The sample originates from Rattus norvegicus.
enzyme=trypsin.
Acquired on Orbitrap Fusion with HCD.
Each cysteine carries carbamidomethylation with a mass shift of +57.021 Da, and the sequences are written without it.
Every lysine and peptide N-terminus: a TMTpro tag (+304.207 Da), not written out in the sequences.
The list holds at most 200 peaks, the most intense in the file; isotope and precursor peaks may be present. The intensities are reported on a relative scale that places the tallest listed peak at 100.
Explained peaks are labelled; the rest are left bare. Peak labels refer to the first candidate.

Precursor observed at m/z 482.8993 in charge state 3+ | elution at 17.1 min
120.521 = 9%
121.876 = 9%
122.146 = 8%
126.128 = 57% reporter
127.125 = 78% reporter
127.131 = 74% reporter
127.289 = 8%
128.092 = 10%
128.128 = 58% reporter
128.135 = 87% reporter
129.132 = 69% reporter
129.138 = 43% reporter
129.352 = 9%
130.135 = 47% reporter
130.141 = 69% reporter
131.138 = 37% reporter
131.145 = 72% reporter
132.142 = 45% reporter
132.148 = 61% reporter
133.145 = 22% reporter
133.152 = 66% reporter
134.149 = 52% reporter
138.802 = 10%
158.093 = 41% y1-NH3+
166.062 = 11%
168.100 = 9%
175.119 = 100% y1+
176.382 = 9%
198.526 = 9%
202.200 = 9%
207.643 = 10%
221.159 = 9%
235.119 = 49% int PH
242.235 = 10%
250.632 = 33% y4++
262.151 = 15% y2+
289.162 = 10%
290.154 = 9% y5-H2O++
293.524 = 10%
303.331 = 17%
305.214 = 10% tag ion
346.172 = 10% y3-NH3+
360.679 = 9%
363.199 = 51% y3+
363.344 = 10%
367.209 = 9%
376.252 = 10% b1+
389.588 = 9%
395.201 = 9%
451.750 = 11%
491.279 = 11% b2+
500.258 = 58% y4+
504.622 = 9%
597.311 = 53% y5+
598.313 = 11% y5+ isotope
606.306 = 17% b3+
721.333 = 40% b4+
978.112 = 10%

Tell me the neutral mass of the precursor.
1445.676 Da, from (m/z − 1.00728) × 3.

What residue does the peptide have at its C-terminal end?
Arginine [R].

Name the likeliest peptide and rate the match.
ADDDEPHTSR (0.99)

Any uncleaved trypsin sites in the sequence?
No site was missed.